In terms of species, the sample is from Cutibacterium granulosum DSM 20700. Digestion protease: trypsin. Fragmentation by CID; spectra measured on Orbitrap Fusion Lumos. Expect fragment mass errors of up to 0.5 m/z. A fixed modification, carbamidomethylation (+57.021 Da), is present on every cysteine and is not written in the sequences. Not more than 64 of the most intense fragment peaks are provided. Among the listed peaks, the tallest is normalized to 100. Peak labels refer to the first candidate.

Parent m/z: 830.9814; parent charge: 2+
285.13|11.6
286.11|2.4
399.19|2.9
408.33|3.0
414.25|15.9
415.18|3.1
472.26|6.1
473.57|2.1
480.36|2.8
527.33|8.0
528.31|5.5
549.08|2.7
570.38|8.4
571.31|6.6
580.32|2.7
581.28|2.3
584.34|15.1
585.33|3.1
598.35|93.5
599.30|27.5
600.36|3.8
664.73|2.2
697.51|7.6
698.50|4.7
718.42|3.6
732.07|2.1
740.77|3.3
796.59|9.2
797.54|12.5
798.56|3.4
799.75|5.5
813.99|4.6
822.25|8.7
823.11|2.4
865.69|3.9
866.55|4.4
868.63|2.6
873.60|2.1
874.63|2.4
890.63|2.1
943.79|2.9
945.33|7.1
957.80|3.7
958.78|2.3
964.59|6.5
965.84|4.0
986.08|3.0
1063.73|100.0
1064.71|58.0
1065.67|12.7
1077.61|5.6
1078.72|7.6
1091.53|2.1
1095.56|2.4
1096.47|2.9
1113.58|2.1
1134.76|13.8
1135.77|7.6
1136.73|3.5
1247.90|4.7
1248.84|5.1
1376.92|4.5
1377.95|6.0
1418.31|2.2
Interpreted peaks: y5 584.34 | y6 697.51 | y7 796.59 | y10 1063.73 | y11 1134.76 | y12 1247.90 | y13 1376.92 | b2 285.13 | b3 414.25 | b4 527.33 | b5 598.35 | b9 964.59 | b10 1077.61 | b5-H2O 580.32 | a5 570.38 | precursor-H2O++ 822.25 | b3 M+1 415.18 | y5 M+1 585.33 | b5 M+1 599.30 | y10 M+1 1064.71 | y11 M+1 1135.77
Best candidate: FHELAPGLVLPQIAR
Match confidence: almost certain, 99%
PTMs: none
Molecular formula: C78H125N21O19
Intensity explained: 71%
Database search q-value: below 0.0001
Measured neutral mass: 1659.948 Da